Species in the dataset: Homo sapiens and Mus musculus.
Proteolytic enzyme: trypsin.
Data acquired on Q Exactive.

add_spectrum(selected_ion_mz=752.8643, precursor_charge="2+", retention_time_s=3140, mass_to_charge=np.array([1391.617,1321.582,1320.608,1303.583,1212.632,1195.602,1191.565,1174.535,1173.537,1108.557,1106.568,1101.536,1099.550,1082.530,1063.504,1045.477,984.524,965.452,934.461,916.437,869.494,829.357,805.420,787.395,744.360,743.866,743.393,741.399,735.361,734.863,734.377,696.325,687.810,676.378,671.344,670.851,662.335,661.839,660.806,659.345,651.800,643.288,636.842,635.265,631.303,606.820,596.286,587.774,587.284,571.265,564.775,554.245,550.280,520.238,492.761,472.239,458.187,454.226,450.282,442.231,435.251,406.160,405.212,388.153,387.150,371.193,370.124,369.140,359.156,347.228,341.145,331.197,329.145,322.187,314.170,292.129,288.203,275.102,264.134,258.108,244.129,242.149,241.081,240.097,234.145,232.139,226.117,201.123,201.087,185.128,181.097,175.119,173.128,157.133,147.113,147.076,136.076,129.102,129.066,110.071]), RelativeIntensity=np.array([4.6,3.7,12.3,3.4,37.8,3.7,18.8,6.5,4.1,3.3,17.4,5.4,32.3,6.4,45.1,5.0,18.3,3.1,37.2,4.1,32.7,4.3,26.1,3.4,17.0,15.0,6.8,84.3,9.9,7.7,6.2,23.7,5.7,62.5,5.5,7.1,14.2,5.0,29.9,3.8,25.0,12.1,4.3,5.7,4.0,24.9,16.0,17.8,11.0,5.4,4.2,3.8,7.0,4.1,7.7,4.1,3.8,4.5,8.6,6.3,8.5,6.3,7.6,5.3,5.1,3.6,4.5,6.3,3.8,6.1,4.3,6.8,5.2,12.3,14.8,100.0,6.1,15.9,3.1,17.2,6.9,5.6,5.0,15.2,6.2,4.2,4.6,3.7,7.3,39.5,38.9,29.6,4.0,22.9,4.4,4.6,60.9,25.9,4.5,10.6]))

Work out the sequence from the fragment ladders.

A neutral mass of 1503.714 Da follows from the precursor at m/z 752.8643 with charge 2+.

The y-ion series, read from the C-terminus, with a start of 19.018 (water plus a proton):
y1 175.119: +156.101 = R
y2 322.187: +147.068 = F
y3 450.282: +128.095 = K
y5 676.378: +226.096 = a mass that would fit E + P
y6 805.420: +129.042 = E
y7 934.461: +129.041 = E
y8 1063.504: +129.043 = E
y9 1191.565: +128.061 = Q
y10 1320.608: +129.043 = E
From the last y ion to the intact peptide (MH+): 184.11 = a mass that would fit A + L/I

Starting from a proton (1.007), the b series reads from the N-terminus:
b2 185.128: +184.121 = a mass that would fit A + L/I
b3 314.170: +129.042 = E
b4 442.231: +128.061 = Q
b ion 829.357: +387.126 = an unassigned stretch

Sequence with mass gaps: [184.121 Da]EQEEE[226.096 Da]KFR.

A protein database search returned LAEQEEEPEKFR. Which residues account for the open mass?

184.121 = LA (calculated 184.121)
226.096 = PE (calculated 226.095)
Its calculated mass is 1503.721 Da, and the precursor gives 1503.714.

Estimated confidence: secure, 99%
Explained peaks:
157.133,a2
175.119,y1
185.128,b2
314.170,b3
322.187,y2
329.145,AEQ internal
369.140,EQE-H2O internal
387.150,EQE internal
442.231,b4
450.282,y3
458.187,AEQE internal
554.245,b5-NH3
587.284,y9-H2O++
587.774,y9-NH3++
596.286,y9++
651.800,y10-H2O++
659.345,y5-NH3
660.806,y10++
676.378,y5
687.810,y11-NH3++
696.325,y11++
743.866,prec-H2O++
744.360,prec-NH3++
805.420,y6
829.357,b7
934.461,y7
1063.504,y8
1174.535,y9-NH3
1191.565,y9
1303.583,y10-NH3
1320.608,y10
Likely co-fragmented peptide: YQIDDKPNNQIR [z=2] - y2 288.203, b2 292.129, b3 405.212, b4 520.238, b5 635.265, y6 741.399, y7 869.494, y8 984.524, y9 1099.550, y10 1212.632